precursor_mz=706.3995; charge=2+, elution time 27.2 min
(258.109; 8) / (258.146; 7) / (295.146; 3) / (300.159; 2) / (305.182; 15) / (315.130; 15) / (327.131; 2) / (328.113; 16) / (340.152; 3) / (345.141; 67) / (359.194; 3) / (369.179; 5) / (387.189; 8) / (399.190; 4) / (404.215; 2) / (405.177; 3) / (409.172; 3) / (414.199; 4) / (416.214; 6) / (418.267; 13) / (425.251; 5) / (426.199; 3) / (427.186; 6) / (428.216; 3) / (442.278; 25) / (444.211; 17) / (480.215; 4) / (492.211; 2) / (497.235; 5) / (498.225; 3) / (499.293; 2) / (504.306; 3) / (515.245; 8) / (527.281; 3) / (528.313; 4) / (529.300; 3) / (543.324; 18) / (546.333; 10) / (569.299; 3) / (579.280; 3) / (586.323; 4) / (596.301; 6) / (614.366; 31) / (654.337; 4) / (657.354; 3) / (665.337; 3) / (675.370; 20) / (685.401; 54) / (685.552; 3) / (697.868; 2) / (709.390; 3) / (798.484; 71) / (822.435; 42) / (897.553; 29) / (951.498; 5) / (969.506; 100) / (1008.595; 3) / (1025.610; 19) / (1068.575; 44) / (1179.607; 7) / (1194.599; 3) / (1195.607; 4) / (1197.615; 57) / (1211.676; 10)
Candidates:
1) SLGEQVLAATPGLR | very high, 99%
Mods: none
Formula: C61H106N18O20
Monoisotopic mass: 1410.7831 Da
Precursor error: +1.0 ppm
Intensity explained: 40%
Bond coverage: 9 of 13
Protein match: Long-chain-fatty-acid CoA ligase (MXAN_1528, Q1DC43)
Residues whose order the peaks leave open: S1-L2, P11-R14
Peak annotations: 258.146 [b3] | 315.130 [int. GEQ] | 359.194 [a4] | 369.179 [b4-H2O] | 387.189 [b4] | 414.199 [int. GEQV] | 425.251 [y4-NH3] | 428.216 [int. LGEQ] | 442.278 [y4] | 497.235 [b5-H2O] | 498.225 [b5-NH3] | 504.306 [y10-H2O++] | 515.245 [b5] | 543.324 [y5] | 596.301 [b6-H2O] | 614.366 [y6] | 685.401 [y7] | 709.390 [b7-H2O] | 798.484 [y8] | 897.553 [y9] | 1008.595 [y10-NH3] | 1025.610 [y10] | 1211.676 [y12]
Another precursor seems to contribute: SQEVFFEQLGTK (2+, m/z 706.86): 305.182 [y3] | 345.141 [b3] | 418.267 [y4] | 444.211 [b4] | 675.370 [y6] | 822.435 [y7] | 969.506 [y8] | 1068.575 [y9] | 1197.615 [y10]

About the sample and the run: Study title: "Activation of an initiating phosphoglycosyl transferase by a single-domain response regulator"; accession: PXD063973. Origin (species): Myxococcus xanthus DK 1622. Recorded for this sample: strain: DK1622 background; material: cells. The sample was digested using trypsin. These are HCD spectra acquired on Orbitrap Exploris 480.